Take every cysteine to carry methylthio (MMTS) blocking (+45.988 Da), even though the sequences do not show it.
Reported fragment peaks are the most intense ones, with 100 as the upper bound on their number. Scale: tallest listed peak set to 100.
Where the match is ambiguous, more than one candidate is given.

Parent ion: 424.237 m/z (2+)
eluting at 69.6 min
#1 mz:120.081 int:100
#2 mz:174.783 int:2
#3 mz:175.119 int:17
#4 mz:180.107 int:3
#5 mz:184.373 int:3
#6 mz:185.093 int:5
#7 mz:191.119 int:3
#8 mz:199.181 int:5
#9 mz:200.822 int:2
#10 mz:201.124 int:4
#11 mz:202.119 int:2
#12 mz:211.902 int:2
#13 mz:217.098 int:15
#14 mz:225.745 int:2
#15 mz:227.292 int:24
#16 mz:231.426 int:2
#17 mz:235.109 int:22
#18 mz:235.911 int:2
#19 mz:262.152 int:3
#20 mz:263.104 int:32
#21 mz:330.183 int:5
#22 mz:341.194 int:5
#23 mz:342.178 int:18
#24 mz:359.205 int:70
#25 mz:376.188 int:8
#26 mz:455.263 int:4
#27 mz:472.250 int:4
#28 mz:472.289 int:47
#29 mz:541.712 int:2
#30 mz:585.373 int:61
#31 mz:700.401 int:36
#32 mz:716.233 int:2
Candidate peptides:
1. DFIPSLR, probability 0.70
Peaks accounted for:
m/z 120.081: F immonium
m/z 175.119: y1
m/z 185.093: PS internal
m/z 201.124: SL internal
m/z 235.109: a2
m/z 263.104: b2
m/z 376.188: b3
m/z 455.263: y4-NH3
m/z 472.289: y4
m/z 585.373: y5

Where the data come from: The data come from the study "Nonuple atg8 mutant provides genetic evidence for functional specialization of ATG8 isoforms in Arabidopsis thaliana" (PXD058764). This sample is of Arabidopsis thaliana origin. Sample conditions: strain: Col-0; material: seedlings, 7-day-old; extract: streptavidin pull-down of biotinylated proteins, on-bead trypsin digest. Protease: trypsin. Tandem mass spectra were obtained on Orbitrap Exploris 480 by means of HCD fragmentation.